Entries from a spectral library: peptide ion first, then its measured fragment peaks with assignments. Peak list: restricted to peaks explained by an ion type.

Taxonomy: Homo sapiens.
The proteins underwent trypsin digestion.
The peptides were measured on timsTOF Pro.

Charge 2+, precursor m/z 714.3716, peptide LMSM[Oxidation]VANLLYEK
245.131[8.3] (b2+)
258.145[6.4] (y2-H2O+)
276.159[13.2] (y2+)
299.173[16.9] (int. ANL)
334.145[5.8] (int. SM[Oxidation]V)
341.218[14.9] (int. NLL)
366.117[10.5] (int. MSM[Oxidation])
381.217[31.1] (y6-H2O++)
439.220[32.9] (y3+)
461.196[6.8] (b4-H2O+)
475.269[6.8] (y8++)
479.202[8.2] (b4+)
550.276[6.9] (a5+)
552.305[22.1] (y4+)
560.310[13.3] (y10-CH4SO++)
578.268[8.8] (b5+)
585.305[9.7] (b6-CH4SO+)
592.308[16.3] (y10++)
657.827[9.4] (y11++)
665.382[22.3] (y5+)
705.860[9.1] (precursor-NH3++)
763.347[12.5] (b7+)
779.428[50.6] (y6+)
850.467[75.4] (y7+)
949.534[100.0] (y8+)
989.511[8.9] (b9+)
1096.563[11.3] (y9+)
1119.611[11.3] (y10-CH4SO+)
1183.603[42.2] (y10+)
Estimated confidence: 0.99

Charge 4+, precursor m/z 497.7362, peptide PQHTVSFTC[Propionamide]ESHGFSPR
235.108[9.0] (int. SF)
255.148[20.2] (y2-NH3+)
272.176[10.7] (y2+)
336.158[8.2] (int. SFT)
338.181[7.9] (int. HTV)
342.173[11.4] (y3-NH3+)
350.685[9.9] (y6++)
359.205[20.9] (y3+)
363.178[29.8] (b3+)
436.233[11.0] (a4+)
446.216[15.5] (b4-H2O+)
447.196[13.2] (b4-NH3+)
464.225[31.7] (b4+)
466.244[7.4] (int. QHTV)
506.275[7.7] (y4+)
545.280[7.3] (b5-H2O+)
545.743[11.8] (y9++)
546.243[14.0] (y9++ isotope)
563.294[100.0] (b5+)
587.264[8.1] (y10-H2O++)
596.266[50.4] (y10++)
622.333[9.9] (a6+)
632.315[16.7] (b6-H2O+)
650.324[19.1] (b6+)
669.792[9.5] (y11++)
700.351[52.6] (y6+)
704.305[7.3] (b12-H2O++)
769.372[11.8] (y7-H2O+)
770.348[37.5] (y7-NH3+)
787.382[59.4] (y7+)
898.396[10.6] (b16-H2O++)
916.427[42.3] (y8+)
1090.469[7.4] (y9+)
1191.521[14.1] (y10+)
Estimated confidence: 0.99